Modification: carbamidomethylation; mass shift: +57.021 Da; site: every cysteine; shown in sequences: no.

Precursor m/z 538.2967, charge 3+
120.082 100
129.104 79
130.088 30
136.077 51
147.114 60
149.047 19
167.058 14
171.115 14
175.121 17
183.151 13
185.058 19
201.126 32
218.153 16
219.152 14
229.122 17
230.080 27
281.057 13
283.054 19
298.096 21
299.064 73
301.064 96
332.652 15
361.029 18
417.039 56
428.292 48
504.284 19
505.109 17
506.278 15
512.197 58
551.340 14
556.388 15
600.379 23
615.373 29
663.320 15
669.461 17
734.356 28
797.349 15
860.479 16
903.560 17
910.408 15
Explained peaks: 147.114: y1, 218.153: y2, 428.292: y4, 556.388: y5, 551.340: y10++, 298.096: b2, 512.197: b4, 129.104: y1-H2O, 130.088: y1-NH3, 201.126: y2-NH3, 120.082: imm(F)
Suggested sequence: HCVDPTSFLKPIAK
Confidence: almost certain
Elemental formula: C73H117N19O20S | Calculated mass: 1611.8443 Da | Matched intensity: 40% | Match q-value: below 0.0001 | From protein: Small subunit processome component 20 homolog (UTP20, O75691) | Residues: 1383-1396 | Taxon: Homo sapiens | Precursor neutral mass: 1611.868 Da | Residues whose order the peaks leave open: H1-C2, V3-D4, P5-L9, P11-I12

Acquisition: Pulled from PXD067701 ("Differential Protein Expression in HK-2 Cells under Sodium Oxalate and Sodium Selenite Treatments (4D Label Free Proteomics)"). The specimen is from Homo sapiens. Recorded for this sample: strain: HK-2; material: cells. Proteolysis was carried out with trypsin. Spectra from Q Exactive, fragmentation method HCD.